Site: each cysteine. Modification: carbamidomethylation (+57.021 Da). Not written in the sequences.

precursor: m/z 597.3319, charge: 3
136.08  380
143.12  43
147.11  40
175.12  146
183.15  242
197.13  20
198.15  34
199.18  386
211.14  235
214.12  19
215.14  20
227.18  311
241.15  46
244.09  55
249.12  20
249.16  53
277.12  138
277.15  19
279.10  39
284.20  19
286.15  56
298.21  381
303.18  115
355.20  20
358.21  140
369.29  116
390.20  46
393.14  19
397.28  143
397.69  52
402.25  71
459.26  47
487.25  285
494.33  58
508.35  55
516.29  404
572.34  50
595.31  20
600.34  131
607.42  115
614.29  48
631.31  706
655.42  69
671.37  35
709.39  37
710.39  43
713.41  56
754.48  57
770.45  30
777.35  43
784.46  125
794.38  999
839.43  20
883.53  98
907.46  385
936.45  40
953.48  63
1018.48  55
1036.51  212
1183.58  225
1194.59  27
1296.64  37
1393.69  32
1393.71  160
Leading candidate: LLAVPLFELYDNVQR
ID confidence: firm
Also possible: none found
Calculated monoisotopic mass: 1788.9774 Da
Precursor mass error: -2.0 ppm
Bond coverage: 13 of 14
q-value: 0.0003
Neutral mass: 1788.974 Da
Residues whose order the peaks leave open: none
Annotated peaks:
immonium Y: 136.08
y(1): 175.12
int PL-CO: 183.15
int VP: 197.13
a(2): 199.18
int PL: 211.14
int NV: 214.12
b(2): 227.18
int FE-CO: 249.12
int FE: 277.12
int YD: 279.10
int LAV: 284.20
y(2)-NH3: 286.15
b(3): 298.21
y(2): 303.18
int PLF: 358.21
a(4): 369.29
int LFE: 390.20
int YDN: 393.14
b(4): 397.28
y(6)++: 397.69
y(3): 402.25
int PLFE: 487.25
b(5): 494.33
y(4): 516.29
int PLFEL: 600.34
b(6): 607.42
y(5)-NH3: 614.29
y(5): 631.31
b(7): 754.48
y(6)-NH3: 777.35
y(6): 794.38
b(8): 883.53
y(7): 907.46
y(8): 1036.51
y(9): 1183.58
y(11): 1393.71

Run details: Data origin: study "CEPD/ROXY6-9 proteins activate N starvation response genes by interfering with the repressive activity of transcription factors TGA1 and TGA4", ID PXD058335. The sample material stems from Arabidopsis thaliana. The sample: strain: Col-0; material: root; treatment: biotin 150 µM, 1 h; extract: streptavidin pull-down of biotinylated proteins. The proteins were cleaved with trypsin. Spectrometer: Q Exactive HF. These are deconvoluted peaks, so an ion of higher charge, the precursor included, can appear at its 1+ m/z.